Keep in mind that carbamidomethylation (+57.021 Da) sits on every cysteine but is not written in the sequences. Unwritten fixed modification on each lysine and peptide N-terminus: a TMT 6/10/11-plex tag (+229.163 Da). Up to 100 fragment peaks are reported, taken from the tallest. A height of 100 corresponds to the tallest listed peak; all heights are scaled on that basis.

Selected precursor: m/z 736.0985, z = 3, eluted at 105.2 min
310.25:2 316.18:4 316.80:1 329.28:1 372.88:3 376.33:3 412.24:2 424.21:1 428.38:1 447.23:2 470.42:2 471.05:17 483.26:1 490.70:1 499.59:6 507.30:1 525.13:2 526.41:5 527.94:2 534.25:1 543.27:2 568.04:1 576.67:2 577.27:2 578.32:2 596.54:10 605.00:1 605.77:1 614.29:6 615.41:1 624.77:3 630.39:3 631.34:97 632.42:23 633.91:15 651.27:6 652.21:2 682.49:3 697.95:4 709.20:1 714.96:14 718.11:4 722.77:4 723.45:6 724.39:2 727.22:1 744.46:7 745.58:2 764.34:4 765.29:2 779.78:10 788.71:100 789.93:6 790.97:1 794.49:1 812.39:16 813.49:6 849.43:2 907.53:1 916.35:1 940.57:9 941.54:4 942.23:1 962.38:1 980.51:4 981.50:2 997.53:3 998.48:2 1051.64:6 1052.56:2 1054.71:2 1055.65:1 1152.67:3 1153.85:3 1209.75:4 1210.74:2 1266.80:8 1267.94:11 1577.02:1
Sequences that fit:
1. VVDAPTPAATGGPVLPSAK (confident, 99%)
Mods: only the fixed ones
Share of listed intensity explained: 71%
Backbone bonds with an ion: 12 of 18
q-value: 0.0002
Protein match: HECT E3 ubiquitin ligase (PAPYR_11101, A0ABQ8U8Q8)
Location: 2535-2553
Protein's organism: Paratrimastix pyriformis
Neutral mass: 2205.274 Da
Order not shown by the fragments: V1-D3, A4-T6, P7-A8, P16-S17
Annotated peaks: y1 = 376.33, y2 = 447.23, y4 = 631.34, y4(2+) = 316.18, y5 = 744.46, y5(2+) = 372.88, y7 = 940.57, y7(2+) = 471.05, y8 = 997.53, y9(2+) = 527.94, y13(2+) = 697.95, b3 = 543.27, b6 = 812.39, b8 = 980.51, b9 = 1051.64, b10 = 1152.67, b12 = 1266.80, b12(2+) = 633.91, b13(2+) = 682.49, b15(2+) = 788.71, b11-H2O(2+) = 596.54, b12-H2O(2+) = 624.77, y4 13C = 632.42, y5 13C = 745.58, b6 13C = 813.49, y7 13C = 941.54, b8 13C = 981.50, y8 13C = 998.48, b9 13C = 1052.56

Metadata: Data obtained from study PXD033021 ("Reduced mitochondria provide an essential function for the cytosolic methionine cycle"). Sample from Paratrimastix pyriformis. Sample details: material: cells; tmt channels: differential centrifugation subcellular fractions (LOPIT). The enzyme used for digestion was trypsin. The measurements used Orbitrap Fusion as the mass spectrometer and CID for fragmentation. Fragments were measured at unit resolution, so match them within 0.5 m/z.